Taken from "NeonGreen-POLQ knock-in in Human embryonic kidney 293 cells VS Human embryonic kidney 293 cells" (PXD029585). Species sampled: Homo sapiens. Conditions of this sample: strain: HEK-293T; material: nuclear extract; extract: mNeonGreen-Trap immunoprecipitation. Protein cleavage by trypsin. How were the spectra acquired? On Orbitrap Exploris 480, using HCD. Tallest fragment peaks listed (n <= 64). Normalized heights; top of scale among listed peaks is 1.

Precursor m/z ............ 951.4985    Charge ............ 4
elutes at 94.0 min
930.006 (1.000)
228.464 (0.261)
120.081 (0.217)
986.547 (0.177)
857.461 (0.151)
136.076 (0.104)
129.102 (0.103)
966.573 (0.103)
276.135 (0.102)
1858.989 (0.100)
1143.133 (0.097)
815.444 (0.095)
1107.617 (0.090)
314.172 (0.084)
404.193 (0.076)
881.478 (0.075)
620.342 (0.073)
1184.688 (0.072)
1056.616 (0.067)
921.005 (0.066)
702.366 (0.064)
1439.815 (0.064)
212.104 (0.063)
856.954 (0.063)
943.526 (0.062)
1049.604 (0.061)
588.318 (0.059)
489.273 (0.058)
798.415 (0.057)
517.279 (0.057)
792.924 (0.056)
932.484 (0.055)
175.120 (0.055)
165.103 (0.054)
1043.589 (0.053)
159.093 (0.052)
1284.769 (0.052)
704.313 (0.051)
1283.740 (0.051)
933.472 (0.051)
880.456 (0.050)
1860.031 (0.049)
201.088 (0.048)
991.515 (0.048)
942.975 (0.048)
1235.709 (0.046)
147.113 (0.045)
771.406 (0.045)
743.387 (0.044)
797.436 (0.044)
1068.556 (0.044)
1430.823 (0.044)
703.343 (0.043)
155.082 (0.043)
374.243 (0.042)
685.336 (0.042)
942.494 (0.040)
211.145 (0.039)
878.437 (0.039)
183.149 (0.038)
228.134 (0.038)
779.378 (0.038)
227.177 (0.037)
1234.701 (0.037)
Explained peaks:
Imm-F 120.081
y1-H2O 129.102
y1 147.113
int. LP-CO 183.149
int. AE 201.088
int. LP 211.145
int. IL 227.177
int. NI 228.134
b2 276.135
int. LAE 314.172
y3 374.243
b3 404.193
y4 489.273
b4 517.279
b5 588.318
y16+++ 620.342
b6-NH3 685.336
b6 702.366
y13++ 797.436
b7-NH3 798.415
b7 815.444
y15++ 881.478
y16-H2O++ 921.005
y16++ 930.006
y17++ 986.547
y19++ 1107.617
y20++ 1143.133
y16 1858.989
Proposed sequence: FQQLANISMSGNNLAEILPPALQDIKELQHDVQK - 90%
Theoretical neutral mass: 3801.9724 Da
Error: -2.0 ppm
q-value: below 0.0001
Source protein: Nesprin-2 (SYNE2, Q8WXH0)
Neutral mass: 3801.965 Da